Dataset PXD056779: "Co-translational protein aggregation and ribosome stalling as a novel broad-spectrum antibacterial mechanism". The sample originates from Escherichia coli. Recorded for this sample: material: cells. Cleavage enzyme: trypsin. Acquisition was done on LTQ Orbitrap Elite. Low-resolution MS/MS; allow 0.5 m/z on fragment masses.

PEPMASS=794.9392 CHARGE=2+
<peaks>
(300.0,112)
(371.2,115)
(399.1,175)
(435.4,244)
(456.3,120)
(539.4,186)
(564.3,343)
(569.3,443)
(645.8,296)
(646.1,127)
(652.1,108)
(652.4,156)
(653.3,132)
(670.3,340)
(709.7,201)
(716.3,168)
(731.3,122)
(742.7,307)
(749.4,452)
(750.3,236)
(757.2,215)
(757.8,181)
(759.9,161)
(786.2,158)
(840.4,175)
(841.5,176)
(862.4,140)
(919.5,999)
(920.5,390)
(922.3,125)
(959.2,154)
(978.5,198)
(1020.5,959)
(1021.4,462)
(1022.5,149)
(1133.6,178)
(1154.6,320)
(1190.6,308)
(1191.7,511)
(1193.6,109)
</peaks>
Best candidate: VAEVGITGLNAEFLR (0.99)
Chemical formula: C71H117N19O22
Monoisotopic mass: 1587.8621 Da
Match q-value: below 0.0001
Measured neutral mass: 1587.864 Da
Order not shown by the fragments: V1-E3, N10-A11, F13-R15
Fragment annotation:
y8	919.5
y9	1020.5
y9 M+1	1021.4
y6	749.4
b6	569.3
y8 M+1	920.5
y4	564.3
b7	670.3
b12	1154.6
y11	1190.6
y3	435.4
y6 M+1	750.3
y10	1133.6
b9	840.4
b4	399.1
parent-H2O 2+	786.2
b7-H2O	652.4
y7	862.4
y6-H2O	731.3
b5	456.3
a4	371.2
b3	300.0